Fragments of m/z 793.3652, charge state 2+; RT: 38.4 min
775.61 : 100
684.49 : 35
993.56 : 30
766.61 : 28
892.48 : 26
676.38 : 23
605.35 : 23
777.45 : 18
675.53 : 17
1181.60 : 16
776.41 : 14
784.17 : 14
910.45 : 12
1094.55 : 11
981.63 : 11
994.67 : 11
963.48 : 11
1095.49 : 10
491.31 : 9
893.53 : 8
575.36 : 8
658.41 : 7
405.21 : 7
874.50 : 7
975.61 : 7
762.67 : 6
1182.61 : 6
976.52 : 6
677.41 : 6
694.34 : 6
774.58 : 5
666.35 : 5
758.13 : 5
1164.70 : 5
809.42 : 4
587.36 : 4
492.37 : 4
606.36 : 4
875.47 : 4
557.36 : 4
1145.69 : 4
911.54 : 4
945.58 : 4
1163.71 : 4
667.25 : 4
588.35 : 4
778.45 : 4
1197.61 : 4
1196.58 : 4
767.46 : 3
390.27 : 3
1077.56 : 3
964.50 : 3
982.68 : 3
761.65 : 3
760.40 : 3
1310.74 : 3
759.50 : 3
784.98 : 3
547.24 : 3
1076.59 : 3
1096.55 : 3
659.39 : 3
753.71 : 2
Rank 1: AFWSTTDTANTNTR
How sure: 99%
PTMs: none | Elemental formula: C67H100N20O25 | Theoretical neutral mass: 1584.7168 Da | Error: -0.6 ppm | Matched intensity: 59% | Bond coverage: 11 of 13 | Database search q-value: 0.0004 | Observed mass: 1584.716 Da | Stretches of unproven order: A1-F2, T13-R14
Peak annotations:
m/z 390.27: y3
m/z 405.21: b3
m/z 491.31: y4
m/z 575.36: b5-H2O
m/z 587.36: y5-H2O
m/z 605.35: y5
m/z 606.36: y5 iso1
m/z 658.41: y6-H2O
m/z 666.35: a6
m/z 675.53: y12-H2O(2+)
m/z 676.38: y6 or b6-H2O
m/z 684.49: y12(2+)
m/z 694.34: b6
m/z 759.50: y7-H2O
m/z 760.40: y7-NH3
m/z 777.45: y7
m/z 778.45: y7 iso1
m/z 784.17: precursor-H2O(2+)
m/z 809.42: b7
m/z 874.50: y8-H2O
m/z 892.48: y8
m/z 893.53: y8 iso1
m/z 910.45: b8
m/z 911.54: b8 iso1
m/z 963.48: b9-H2O
m/z 964.50: b9-H2O iso1
m/z 981.63: b9
m/z 982.68: b9 iso1
m/z 993.56: y9
m/z 994.67: y9 iso1
m/z 1076.59: y10-H2O
m/z 1094.55: y10
m/z 1181.60: y11
m/z 1182.61: y11 iso1
m/z 1196.58: b11
m/z 1310.74: b12

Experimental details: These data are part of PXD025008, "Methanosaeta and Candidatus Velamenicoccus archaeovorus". Recorded for this sample: run type: fraction series; organism: Methanosaeta and Candidatus Velamenicoccus archaeovorus (enrichment culture); material: cells; medium: methanogenic medium with limonene as carbon source; fraction: gel slice 10. Digestion of the proteins employed trypsin. MS2 spectra: CID, acquired on LTQ Orbitrap Velos. Fragments were measured at unit resolution, so match them within 0.5 m/z.